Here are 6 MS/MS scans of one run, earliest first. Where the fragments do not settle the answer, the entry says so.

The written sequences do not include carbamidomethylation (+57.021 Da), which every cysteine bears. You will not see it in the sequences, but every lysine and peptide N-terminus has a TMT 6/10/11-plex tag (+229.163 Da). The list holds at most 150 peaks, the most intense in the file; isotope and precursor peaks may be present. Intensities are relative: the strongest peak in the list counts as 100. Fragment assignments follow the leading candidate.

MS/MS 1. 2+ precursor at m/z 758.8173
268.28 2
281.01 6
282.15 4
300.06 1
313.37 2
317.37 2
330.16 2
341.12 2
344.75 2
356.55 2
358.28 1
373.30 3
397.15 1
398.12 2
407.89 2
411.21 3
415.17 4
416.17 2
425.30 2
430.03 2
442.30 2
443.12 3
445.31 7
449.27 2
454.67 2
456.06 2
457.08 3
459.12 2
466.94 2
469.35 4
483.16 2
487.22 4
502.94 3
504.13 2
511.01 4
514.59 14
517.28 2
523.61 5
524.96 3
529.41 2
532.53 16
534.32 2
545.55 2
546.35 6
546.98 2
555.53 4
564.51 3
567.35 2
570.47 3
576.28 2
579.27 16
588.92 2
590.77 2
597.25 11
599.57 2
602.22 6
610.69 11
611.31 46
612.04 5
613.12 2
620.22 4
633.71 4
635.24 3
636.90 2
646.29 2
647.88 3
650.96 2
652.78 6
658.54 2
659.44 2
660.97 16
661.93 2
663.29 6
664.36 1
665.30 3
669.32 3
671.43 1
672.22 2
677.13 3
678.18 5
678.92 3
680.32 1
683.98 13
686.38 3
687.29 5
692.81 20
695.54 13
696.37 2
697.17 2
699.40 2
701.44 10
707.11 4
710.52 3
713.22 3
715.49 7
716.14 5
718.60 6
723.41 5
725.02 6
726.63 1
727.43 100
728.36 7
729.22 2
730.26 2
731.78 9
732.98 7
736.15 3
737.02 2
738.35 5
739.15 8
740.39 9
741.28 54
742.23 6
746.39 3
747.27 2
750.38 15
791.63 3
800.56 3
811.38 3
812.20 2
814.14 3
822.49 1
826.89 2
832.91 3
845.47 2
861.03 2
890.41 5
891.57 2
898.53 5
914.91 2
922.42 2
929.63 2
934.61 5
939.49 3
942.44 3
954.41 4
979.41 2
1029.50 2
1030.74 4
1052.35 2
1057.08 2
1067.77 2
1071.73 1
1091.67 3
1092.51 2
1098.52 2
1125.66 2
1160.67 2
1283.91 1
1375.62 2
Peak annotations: no assignments
Putative IDs: no confident match

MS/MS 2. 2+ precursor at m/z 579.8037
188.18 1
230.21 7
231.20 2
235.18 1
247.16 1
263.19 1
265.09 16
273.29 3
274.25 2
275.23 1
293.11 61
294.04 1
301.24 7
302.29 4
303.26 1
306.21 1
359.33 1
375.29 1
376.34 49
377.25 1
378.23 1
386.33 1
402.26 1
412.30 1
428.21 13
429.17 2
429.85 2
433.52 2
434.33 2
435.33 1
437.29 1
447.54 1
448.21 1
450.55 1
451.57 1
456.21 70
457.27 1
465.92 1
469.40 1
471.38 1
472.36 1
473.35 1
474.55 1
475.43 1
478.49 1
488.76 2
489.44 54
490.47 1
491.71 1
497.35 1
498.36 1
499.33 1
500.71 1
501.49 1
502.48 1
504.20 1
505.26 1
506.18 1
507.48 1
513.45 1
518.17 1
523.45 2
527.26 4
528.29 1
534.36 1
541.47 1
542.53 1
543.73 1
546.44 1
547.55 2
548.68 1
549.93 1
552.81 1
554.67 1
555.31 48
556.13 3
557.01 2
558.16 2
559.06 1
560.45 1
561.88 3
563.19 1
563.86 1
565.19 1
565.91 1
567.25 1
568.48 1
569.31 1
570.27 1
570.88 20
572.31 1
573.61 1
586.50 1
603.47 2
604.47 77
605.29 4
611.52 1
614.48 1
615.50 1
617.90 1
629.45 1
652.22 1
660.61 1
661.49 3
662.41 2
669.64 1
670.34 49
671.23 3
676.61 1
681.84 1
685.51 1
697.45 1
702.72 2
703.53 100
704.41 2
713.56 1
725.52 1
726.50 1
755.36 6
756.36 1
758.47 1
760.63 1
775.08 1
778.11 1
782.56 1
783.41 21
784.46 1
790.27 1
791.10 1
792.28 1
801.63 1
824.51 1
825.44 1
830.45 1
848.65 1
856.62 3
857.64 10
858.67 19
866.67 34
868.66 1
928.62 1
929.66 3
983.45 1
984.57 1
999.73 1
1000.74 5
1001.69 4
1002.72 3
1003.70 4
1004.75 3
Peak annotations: no assignments
Putative IDs: no peptide assigned

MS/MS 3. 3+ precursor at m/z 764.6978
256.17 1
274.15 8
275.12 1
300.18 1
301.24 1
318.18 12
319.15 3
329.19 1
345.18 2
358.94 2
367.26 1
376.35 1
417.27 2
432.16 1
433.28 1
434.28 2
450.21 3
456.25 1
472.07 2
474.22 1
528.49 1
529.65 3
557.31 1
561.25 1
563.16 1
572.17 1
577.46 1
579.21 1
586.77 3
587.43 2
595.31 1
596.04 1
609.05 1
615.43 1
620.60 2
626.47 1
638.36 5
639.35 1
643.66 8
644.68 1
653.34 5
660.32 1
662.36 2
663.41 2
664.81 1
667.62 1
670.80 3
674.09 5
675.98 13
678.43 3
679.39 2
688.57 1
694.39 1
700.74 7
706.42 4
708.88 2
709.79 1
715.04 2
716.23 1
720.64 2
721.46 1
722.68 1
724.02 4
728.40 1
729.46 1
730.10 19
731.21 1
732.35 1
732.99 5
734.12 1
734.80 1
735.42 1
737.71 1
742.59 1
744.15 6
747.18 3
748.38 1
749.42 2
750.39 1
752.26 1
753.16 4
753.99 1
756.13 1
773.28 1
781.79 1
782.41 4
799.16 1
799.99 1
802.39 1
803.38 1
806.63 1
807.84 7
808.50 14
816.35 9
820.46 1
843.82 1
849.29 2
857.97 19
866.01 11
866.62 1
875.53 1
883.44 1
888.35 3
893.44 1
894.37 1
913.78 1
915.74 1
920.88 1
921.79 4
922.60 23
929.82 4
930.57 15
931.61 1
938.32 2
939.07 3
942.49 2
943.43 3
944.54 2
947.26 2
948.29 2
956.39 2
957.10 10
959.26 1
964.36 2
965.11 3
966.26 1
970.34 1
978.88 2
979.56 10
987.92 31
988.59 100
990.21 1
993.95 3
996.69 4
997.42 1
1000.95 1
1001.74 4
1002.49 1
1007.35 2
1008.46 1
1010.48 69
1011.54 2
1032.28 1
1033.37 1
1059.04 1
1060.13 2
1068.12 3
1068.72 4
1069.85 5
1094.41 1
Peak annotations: no assignments
Putative IDs: no confident match

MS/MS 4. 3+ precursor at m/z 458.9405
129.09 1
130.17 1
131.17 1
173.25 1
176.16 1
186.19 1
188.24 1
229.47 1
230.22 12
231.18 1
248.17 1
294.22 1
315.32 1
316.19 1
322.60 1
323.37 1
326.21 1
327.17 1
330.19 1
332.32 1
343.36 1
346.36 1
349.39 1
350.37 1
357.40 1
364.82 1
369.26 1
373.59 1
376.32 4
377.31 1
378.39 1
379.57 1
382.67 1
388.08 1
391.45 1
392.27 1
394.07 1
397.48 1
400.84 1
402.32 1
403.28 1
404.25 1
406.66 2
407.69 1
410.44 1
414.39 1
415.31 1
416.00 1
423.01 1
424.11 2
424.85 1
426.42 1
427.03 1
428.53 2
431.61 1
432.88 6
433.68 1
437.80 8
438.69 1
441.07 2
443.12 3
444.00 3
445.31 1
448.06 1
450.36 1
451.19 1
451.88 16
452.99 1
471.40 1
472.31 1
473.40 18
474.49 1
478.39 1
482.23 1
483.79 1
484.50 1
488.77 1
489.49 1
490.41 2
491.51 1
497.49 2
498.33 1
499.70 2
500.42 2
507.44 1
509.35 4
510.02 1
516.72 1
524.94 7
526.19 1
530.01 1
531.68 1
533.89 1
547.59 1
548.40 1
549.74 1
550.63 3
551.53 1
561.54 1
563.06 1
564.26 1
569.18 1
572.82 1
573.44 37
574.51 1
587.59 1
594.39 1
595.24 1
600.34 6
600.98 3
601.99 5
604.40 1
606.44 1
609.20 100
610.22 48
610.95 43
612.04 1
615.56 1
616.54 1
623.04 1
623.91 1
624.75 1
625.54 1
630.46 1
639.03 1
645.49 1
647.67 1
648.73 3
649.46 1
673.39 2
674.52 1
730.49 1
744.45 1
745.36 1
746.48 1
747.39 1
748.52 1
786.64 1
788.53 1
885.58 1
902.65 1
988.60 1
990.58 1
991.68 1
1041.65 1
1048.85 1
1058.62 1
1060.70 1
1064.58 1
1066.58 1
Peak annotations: no assignments
Putative IDs: none found

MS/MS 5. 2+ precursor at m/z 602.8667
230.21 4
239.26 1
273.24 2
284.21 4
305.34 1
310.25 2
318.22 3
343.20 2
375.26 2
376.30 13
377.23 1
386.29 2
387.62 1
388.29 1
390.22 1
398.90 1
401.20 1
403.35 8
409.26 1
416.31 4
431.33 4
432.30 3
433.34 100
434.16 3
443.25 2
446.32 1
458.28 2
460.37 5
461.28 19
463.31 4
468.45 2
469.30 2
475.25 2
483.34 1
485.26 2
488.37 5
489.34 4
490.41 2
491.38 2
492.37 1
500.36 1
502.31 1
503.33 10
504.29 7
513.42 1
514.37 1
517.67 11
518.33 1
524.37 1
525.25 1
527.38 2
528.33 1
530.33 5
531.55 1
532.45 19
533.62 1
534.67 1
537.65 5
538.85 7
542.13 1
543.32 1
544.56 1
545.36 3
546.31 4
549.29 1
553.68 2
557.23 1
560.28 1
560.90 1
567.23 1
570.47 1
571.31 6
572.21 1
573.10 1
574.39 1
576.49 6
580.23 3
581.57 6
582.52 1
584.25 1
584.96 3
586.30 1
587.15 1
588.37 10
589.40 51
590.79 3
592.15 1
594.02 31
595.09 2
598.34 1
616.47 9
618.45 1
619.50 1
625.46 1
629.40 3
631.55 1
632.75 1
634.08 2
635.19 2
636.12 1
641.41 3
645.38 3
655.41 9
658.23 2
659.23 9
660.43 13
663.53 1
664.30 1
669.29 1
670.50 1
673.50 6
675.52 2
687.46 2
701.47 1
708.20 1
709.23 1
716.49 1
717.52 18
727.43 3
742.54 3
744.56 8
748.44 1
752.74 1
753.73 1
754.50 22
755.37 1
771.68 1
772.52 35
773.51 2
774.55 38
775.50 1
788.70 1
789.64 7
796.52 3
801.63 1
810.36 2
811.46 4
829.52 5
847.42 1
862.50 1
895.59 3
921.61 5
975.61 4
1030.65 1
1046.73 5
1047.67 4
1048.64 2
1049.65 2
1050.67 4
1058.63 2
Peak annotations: y3 +SLR 375.26, y4 +L 488.37, y5 +T 589.40, y7 +SL 789.64, b1 +W 416.31, b2 +S 503.33, b3 +L 616.47, b4 +T 717.52, y7-NH3 772.52, a3 588.37, parent-H2O++ 594.02, y7-NH3 isotope 773.51
Putative IDs:
- WSLTLSLR (toss-up, 60%)

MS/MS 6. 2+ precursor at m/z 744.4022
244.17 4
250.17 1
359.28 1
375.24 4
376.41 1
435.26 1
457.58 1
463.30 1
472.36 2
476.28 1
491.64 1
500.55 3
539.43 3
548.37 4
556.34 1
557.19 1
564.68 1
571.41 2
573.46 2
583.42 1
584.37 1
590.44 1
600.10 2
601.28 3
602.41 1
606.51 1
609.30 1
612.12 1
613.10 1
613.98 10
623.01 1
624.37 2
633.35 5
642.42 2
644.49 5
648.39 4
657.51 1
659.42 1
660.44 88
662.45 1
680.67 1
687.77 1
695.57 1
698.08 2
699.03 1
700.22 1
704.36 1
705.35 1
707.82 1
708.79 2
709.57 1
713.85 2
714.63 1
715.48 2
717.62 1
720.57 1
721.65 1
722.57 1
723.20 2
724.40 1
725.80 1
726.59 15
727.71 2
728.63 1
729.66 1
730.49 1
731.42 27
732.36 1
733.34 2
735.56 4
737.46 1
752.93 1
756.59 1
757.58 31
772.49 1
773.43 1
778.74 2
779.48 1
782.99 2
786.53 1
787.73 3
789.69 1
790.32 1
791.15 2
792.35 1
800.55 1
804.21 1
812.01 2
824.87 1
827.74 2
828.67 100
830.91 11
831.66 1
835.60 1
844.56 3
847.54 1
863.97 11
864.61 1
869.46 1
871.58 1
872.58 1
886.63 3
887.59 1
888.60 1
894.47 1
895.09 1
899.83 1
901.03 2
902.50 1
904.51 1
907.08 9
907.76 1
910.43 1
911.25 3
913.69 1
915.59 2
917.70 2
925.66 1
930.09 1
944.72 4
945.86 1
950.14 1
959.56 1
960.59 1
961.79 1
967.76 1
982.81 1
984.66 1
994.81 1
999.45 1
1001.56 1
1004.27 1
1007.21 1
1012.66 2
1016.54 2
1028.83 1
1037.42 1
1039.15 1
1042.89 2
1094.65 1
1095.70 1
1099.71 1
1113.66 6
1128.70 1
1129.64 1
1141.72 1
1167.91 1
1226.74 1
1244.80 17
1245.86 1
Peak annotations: no assignments
Putative IDs: unidentified

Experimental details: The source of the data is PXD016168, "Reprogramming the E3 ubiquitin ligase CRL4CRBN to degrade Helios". The sample was prepared from Homo sapiens. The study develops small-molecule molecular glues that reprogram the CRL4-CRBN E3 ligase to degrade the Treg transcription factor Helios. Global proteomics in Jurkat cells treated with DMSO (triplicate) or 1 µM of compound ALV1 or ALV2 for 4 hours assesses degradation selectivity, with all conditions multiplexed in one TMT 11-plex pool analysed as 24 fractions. Sample conditions: run type: fraction series; strain: Jurkat; material: cells; health: T-cell acute lymphoblastic leukemia cell line; time: 4 hours; tmt channels: vehicle (DMSO) x3, ALV1 1 µM, ALV2 1 µM; fraction: 20. Digestion enzyme: trypsin. MS2 spectra: CID, acquired on Orbitrap Fusion Lumos. Fragment m/z values are accurate only to about 0.5.